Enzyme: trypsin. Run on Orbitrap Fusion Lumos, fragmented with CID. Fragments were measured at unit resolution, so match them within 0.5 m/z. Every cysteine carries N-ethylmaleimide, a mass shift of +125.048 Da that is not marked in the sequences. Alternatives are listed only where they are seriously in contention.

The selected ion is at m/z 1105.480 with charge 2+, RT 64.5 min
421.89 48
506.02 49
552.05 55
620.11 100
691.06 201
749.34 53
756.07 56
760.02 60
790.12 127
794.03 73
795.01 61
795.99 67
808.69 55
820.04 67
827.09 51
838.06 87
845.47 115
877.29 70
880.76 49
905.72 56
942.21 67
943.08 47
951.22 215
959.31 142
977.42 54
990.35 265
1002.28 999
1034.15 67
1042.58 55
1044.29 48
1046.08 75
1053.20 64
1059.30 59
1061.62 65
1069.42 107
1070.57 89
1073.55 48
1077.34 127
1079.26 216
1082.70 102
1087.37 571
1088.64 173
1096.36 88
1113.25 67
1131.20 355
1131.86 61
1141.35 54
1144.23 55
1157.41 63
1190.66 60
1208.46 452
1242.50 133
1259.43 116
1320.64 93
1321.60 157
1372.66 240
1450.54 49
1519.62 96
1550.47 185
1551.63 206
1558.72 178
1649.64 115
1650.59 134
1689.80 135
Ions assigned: 506.02 [y4] | 620.11 [y5] | 790.12 [y7] | 1002.28 [y9] | 1131.20 [y10] | 1259.43 [y11] | 1372.66 [y12] | 1558.72 [y14] | 1689.80 [y15] | 845.47 [y15++] | 959.31 [y17++] | 421.89 [b3] | 838.06 [b7] | 951.22 [b8] | 1079.26 [b9] | 1208.46 [b10] | 1519.62 [b13] | 1113.25 [y10-H2O] | 1242.50 [y11-NH3] | 820.04 [b7-H2O] | 691.06 [y6 or b6-H2O] | 1096.36 [prec-H2O++]
Call: YEEVMGELQEPDVANDTDR (0.99)
PTMs: none
Calculated mass: 2208.9481 Da
Matched intensity: 51%
Precursor neutral mass: 2208.945 Da
Order not fixed by the main ion series: Y1-E2, G6-E7, P11-D12, D16-R19